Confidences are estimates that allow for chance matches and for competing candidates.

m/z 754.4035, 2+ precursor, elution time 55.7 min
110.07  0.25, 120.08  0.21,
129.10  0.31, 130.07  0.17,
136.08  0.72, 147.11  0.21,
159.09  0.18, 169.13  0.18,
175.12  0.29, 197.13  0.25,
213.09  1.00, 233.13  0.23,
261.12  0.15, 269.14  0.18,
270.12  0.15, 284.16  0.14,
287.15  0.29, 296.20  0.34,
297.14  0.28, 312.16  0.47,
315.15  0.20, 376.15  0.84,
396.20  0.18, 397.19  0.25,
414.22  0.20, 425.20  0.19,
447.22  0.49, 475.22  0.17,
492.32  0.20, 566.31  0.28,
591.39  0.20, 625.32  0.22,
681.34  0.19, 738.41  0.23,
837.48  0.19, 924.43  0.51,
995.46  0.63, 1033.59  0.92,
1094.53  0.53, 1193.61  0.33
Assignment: YPN[Deamidated]VPVVLTVYDK - 99%
Precursor error: -3.0 ppm; Share of listed intensity explained: 44%; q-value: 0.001; Order taken from the database: Y1-P2, P5-V6, T9-V10, Y11-D12
Fragment assignments: 129.10 is y1-18, 136.08 is immonium Y, 147.11 is y1, 233.13 is a2, 261.12 is b2, 296.20 is int. VPV, 312.16 is int. PN[Deamidated]V, 376.15 is b3, 425.20 is y3, 447.22 is a4, 475.22 is b4, 625.32 is y5, 738.41 is y6, 837.48 is y7, 1033.59 is y9

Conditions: Enzyme: trypsin. Ion dissociation was performed by HCD.